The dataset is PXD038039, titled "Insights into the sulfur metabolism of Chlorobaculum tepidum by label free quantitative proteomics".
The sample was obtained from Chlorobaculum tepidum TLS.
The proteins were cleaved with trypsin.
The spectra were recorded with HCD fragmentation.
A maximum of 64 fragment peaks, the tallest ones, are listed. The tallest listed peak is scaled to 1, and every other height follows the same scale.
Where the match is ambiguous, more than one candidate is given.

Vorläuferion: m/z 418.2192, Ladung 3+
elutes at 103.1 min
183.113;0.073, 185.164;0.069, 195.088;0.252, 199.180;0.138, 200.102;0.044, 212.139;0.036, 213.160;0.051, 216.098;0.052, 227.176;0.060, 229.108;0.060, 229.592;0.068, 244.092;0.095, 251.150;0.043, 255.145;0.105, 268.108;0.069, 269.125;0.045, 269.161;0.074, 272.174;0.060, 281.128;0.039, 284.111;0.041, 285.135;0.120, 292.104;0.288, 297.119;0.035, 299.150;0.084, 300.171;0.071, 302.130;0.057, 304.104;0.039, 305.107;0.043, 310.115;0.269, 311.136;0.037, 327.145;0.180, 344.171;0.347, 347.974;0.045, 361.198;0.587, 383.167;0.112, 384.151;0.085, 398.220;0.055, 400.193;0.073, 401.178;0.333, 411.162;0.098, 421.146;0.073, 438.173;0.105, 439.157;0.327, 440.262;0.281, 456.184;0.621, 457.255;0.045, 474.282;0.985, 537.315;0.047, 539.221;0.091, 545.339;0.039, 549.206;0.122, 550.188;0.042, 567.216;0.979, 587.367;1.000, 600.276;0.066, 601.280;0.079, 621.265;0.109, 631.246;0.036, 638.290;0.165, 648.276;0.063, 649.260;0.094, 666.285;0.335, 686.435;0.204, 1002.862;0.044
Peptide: HGDEQVLIWR
P(correct): 99%
Modified residues: none; Mass error: -0.2 ppm; Share of listed intensity explained: 65%; Cleavages seen: 7 of 9; Protein: 2,3-bisphosphoglycerate-dependent phosphoglycerate mutase (gpmA, Q8KFC8); Residues: 105-114; Neutral mass: 1251.636 Da
Peaks accounted for:
183.113;0.073 [n/a], 185.164;0.069 [int(VL-28)], 195.088;0.252 [b2], 199.180;0.138 [int(LI-28)], 200.102;0.044 [n/a], 212.139;0.036 [n/a], 213.160;0.051 [int(VL)], 216.098;0.052 [n/a], 227.176;0.060 [int(LI)], 229.108;0.060 [n/a], 229.592;0.068 [n/a], 244.092;0.095 [n/a], 251.150;0.043 [n/a], 255.145;0.105 [n/a], 268.108;0.069 [n/a], 269.125;0.045 [n/a], 269.161;0.074 [n/a], 272.174;0.060 [n/a], 281.128;0.039 [n/a], 284.111;0.041 [b5^2], 285.135;0.120 [n/a], 292.104;0.288 [b3-18], 297.119;0.035 [n/a], 299.150;0.084 [n/a], 300.171;0.071 [int(IW)], 302.130;0.057 [n/a], 304.104;0.039 [n/a], 305.107;0.043 [n/a], 310.115;0.269 [b3], 311.136;0.037 [n/a], 327.145;0.180 [n/a], 344.171;0.347 [y2-17], 347.974;0.045 [n/a], 361.198;0.587 [y2], 383.167;0.112 [n/a], 384.151;0.085 [n/a], 398.220;0.055 [n/a], 400.193;0.073 [n/a], 401.178;0.333 [n/a], 411.162;0.098 [a4], 421.146;0.073 [b4-18], 438.173;0.105 [n/a], 439.157;0.327 [b4], 440.262;0.281 [n/a], 456.184;0.621 [n/a], 457.255;0.045 [y3-17], 474.282;0.985 [y3], 537.315;0.047 [n/a], 539.221;0.091 [a5], 545.339;0.039 [n/a], 549.206;0.122 [b5-18], 550.188;0.042 [b5-17], 567.216;0.979 [b5], 587.367;1.000 [y4], 600.276;0.066 [n/a], 601.280;0.079 [n/a], 621.265;0.109 [n/a], 631.246;0.036 [n/a], 638.290;0.165 [a6], 648.276;0.063 [b6-18], 649.260;0.094 [b6-17], 666.285;0.335 [b6], 686.435;0.204 [y5], 1002.862;0.044 [n/a]
Probable co-eluting peptide: FHLSDIPPAPR, 3+, precursor 417.23. Ions: 272.174 is y2 | 285.135 is b2 | 398.220 is b3 | 440.262 is y4 | 537.315 is y5 | 600.276 is b5